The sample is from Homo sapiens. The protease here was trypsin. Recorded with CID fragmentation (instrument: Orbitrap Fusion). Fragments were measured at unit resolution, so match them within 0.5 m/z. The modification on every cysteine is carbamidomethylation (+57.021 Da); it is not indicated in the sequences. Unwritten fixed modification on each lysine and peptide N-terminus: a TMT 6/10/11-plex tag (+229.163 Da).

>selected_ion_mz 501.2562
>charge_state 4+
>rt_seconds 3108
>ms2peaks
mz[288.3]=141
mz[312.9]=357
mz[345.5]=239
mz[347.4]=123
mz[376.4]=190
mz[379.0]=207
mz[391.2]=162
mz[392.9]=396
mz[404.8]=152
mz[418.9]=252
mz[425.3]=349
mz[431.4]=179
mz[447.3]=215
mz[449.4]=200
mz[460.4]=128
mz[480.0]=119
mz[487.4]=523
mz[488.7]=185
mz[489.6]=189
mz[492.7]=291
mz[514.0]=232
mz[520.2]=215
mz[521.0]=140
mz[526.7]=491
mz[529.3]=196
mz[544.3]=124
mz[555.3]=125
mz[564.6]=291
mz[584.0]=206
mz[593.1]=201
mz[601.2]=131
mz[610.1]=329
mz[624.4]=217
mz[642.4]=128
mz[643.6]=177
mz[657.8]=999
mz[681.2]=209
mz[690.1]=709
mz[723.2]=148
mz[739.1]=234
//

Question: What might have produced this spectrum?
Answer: ASVHCLETGEYTHIR - 99%

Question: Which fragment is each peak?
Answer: 288.3 [y2] | 312.9 [b4 2+] | 345.5 [y5 2+] | 392.9 [b5 2+] | 425.3 [y3] | 449.4 [b6 2+] | 487.4 [b3] | 514.0 [b7 2+] | 526.7 [y4] | 564.6 [b8 2+] | 593.1 [b9 2+] | 610.1 [y10 2+] | 624.4 [b4] | 657.8 [b10 2+] | 690.1 [y11 2+] | 739.1 [b11 2+]